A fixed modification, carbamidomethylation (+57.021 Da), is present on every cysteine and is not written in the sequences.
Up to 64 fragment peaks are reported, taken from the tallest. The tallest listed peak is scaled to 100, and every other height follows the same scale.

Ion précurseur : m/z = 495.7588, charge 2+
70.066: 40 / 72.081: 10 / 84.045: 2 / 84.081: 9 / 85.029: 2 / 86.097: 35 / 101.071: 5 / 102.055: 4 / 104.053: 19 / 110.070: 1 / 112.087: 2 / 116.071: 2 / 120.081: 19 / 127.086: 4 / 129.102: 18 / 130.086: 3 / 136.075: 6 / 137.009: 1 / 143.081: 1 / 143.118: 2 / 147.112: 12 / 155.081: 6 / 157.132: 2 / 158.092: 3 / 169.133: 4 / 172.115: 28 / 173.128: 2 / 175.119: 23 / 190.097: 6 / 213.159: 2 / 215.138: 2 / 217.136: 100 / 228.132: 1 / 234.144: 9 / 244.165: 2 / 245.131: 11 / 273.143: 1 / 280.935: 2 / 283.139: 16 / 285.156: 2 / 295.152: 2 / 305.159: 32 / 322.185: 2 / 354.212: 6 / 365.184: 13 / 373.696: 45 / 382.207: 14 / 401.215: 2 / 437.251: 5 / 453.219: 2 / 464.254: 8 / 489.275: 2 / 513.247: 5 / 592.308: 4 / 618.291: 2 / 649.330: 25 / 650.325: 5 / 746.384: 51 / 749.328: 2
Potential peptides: {"MLPGQVMSK": "99%"}
Calculated monoisotopic mass: 989.5038 Da
Precursor mass error: -0.8 ppm
Bonds covered: 7 of 8
Neutral mass: 989.503 Da
Fragment ions: 147.112 (y1); 234.144 (y2); 365.184 (y3); 464.254 (y4); 592.308 (y5); 649.330 (y6); 746.384 (y7); 373.696 (y7(2+)); 245.131 (b2); 129.102 (y1-18); 130.086 (y1-17); 217.136 (a2); 127.086 (int(PG-28)); 155.081 (int(PG)); 228.132 (int(QV)); 283.139 (int(PGQ)); 285.156 (int(GQV)); 382.207 (int(PGQV)); 513.247 (int(PGQVM)); 70.066 (immonium P); 72.081 (immonium V); 84.045 (immonium Q-17); 84.081 (immonium K-17); 86.097 (immonium L/I); 101.071 (immonium Q); 104.053 (immonium M)

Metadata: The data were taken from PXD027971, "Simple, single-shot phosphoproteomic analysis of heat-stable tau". Species listed for the study: Macaca mulatta and Rattus norvegicus. Sample conditions: material: dorsolateral prefrontal cortex; time: 7 years of age; age group: young; extract: heat-stable fraction, total lysate (unenriched). Proteins were proteolysed with trypsin. Instrument used: Q Exactive.